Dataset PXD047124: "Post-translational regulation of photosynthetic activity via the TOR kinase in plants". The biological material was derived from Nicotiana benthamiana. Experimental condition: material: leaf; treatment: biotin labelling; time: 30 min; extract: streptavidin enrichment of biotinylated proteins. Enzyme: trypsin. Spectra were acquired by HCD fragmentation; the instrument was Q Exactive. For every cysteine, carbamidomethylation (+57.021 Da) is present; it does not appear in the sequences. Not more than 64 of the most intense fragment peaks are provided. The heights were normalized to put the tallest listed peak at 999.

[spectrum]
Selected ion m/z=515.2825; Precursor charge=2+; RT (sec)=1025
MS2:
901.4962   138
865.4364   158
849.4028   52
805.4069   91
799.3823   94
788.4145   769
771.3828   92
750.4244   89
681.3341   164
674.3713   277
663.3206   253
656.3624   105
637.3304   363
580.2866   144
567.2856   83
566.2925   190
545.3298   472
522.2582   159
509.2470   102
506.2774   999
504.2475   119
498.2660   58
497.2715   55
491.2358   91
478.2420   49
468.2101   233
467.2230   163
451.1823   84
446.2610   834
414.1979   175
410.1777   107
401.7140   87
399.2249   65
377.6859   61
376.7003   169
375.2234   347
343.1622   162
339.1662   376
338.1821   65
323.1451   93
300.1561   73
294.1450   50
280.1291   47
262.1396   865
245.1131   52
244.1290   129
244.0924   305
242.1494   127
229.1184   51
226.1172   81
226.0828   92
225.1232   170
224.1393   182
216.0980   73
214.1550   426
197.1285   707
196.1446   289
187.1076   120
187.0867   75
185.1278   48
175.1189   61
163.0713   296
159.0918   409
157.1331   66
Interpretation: QLNEVAIDK [99%]
Mods: none
Theoretical neutral mass: 1028.5502 Da
Cleavages seen: 7 of 8
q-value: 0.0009
Explained peaks:
int. AI-CO	157.1331
int. AI	185.1278
a2+	214.1550
int. NE-CO	216.0980
b2-H2O+	224.1393
b2-NH3+	225.1232
int. NE-H2O	226.0828
int. EV	229.1184
b2+	242.1494
int. NE	244.0924
y2-H2O+	244.1290
y2-NH3+	245.1131
y2+	262.1396
int. EVA	300.1561
b3-H2O+	338.1821
b3-NH3+	339.1662
int. NEV	343.1622
y3+	375.2234
int. VAID	399.2249
int. NEVA	414.1979
y4+	446.2610
b4-H2O+	467.2230
b4-NH3+	468.2101
precursor-H2O++	506.2774
y5+	545.3298
b5-H2O+	566.2925
b6-H2O+	637.3304
y6-H2O+	656.3624
y6+	674.3713
y7-NH3+	771.3828
y7+	788.4145
b8-H2O+	865.4364
y8+	901.4962